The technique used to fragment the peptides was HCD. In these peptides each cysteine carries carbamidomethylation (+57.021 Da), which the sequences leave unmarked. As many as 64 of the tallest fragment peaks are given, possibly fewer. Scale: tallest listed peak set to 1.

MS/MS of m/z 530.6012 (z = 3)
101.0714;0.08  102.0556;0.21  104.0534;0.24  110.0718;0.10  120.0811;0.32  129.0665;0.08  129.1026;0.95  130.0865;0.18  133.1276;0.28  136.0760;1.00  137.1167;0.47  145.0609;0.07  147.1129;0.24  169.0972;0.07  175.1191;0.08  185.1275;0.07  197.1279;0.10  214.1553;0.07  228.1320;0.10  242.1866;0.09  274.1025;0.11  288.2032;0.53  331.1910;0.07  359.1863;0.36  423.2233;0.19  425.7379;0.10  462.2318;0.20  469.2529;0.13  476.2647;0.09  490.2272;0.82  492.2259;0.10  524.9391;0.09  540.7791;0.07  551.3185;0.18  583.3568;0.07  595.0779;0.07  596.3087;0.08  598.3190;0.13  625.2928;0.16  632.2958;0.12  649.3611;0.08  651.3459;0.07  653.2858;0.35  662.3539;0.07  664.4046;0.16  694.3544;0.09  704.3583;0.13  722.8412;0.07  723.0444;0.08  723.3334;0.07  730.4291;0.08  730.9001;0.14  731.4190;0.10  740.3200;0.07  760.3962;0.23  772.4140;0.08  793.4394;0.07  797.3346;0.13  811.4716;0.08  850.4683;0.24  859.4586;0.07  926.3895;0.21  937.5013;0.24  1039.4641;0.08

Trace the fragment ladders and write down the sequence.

With a charge of 3+, the precursor at m/z 530.6012 amounts to 1588.782 Da as a neutral molecule.

In the y series, reading runs from the C-terminus and begins at water plus a proton (19.018):
y1 147.1129: +128.0951 = K
y3 423.2233: +276.1104 = a gap consistent with E + F
y4 551.3185: +128.0952 = K
y5 664.4046: +113.0861 = L/I
y6 793.4394: +129.0348 = E
y7 850.4683: +57.0289 = G
y8 937.5013: +87.0330 = S
MH+ exceeds the last y ion by 652.29, corresponding to a gap, left open

b ions in order from the N-terminus, measured from a proton (1.007):
b(n) 359.1863: +358.1790 = a gap, left open
b(n) 490.2272: +131.0409 = M
b(n) 653.2858: +163.0586 = Y
b(n) 740.3200: +87.0342 = S
b(n) 797.3346: +57.0146 = G
b(n) 926.3895: +129.0549 = E
b(n) 1039.4641: +113.0746 = L/I

These steps get as far as [358.1790 Da]MYSGELK[276.1104 Da]K, leaving the gaps open. L stands for leucine or isoleucine, which have the same mass.

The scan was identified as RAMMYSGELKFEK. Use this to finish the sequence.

358.1790: RAM, 358.179 by calculation
276.1104: FE, 276.111 by calculation
Calculated mass 1588.774 Da; observed 1588.782 Da.

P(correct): 99%
Fragment annotation: 102.0556 imm(E), 104.0534 imm(M), 120.0811 imm(F), 129.1026 y1-H2O, 130.0865 y1-NH3, 136.0760 imm(Y), 145.0609 int. SG, 147.1129 y1, 242.1866 int. LK, 274.1025 int. SGE, 331.1910 a3, 359.1863 b3, 423.2233 y3, 425.7379 y7²⁺, 462.2318 a4, 469.2529 y8²⁺, 490.2272 b4, 551.3185 y4, 625.2928 a5, 653.2858 b5, 664.4046 y5, 740.3200 b6, 793.4394 y6, 797.3346 b7, 850.4683 y7, 926.3895 b8, 937.5013 y8, 1039.4641 b9